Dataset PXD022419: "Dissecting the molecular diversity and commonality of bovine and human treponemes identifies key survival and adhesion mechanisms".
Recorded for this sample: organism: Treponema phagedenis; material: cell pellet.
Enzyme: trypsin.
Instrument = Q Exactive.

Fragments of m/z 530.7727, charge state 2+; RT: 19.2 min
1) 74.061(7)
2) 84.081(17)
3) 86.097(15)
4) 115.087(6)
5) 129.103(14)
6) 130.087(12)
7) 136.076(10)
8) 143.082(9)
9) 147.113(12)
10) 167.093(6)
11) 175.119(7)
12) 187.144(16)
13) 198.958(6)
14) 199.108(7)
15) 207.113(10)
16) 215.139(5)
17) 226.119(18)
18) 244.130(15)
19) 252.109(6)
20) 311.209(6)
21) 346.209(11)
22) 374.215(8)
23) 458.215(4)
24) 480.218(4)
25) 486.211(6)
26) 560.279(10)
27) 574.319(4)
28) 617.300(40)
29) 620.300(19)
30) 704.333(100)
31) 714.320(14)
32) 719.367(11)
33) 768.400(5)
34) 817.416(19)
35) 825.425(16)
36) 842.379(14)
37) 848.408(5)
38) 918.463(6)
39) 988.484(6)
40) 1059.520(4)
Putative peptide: AATLSGGEAQR (prob. 0.99)
Molecular formula: C42H73N15O17; Precursor error: -0.0 ppm; Matched intensity: 55%; Bond coverage: 7 of 10; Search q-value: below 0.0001; Order not fixed by the main ion series: G7-E8, A9-Q10
Peak annotations: 74.061 immonium T; 86.097 immonium L/I; 115.087 a2+; 143.082 b2+; 175.119 y1+; 187.144 int. TL-CO; 215.139 int. TL; 226.119 b3-H2O+; 244.130 b3+; 374.215 y3+; 560.279 y5+; 617.300 y6+; 704.333 y7+; 817.416 y8+; 918.463 y9+